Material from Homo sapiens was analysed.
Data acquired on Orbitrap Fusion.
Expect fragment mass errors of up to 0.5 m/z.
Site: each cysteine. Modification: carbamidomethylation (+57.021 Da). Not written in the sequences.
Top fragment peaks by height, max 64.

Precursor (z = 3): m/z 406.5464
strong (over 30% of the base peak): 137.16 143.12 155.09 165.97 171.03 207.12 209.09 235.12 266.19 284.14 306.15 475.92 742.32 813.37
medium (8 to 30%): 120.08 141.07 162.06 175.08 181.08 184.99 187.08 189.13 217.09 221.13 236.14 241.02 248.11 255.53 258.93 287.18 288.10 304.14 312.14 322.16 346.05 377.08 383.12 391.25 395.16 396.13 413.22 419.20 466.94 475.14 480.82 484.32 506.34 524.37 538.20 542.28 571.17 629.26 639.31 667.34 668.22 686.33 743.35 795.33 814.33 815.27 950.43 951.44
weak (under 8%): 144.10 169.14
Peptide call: VAPHALSEEEK[+8.0142], high, 99%
Elemental formula: C46[13C]6H84N12[15N]2O19; Theoretical neutral mass: 1216.6179 Da; Share of listed intensity explained: 45%; Species: Homo sapiens; Precursor neutral mass: 1216.617 Da; Order taken from the database: V1-A2
Ion assignments: {"137.16": "y1-H2O", "143.12": "a2", "155.09": "y1", "171.03": "b2", "207.12": "y3²⁺", "284.14": "y2", "395.16": "y3-H2O", "413.22": "y3", "475.92": "y8²⁺", "524.37": "y9²⁺", "542.28": "y4", "629.26": "y5", "742.32": "y6", "743.35": "y6+i", "813.37": "y7", "814.33": "y7+i", "950.43": "y8"}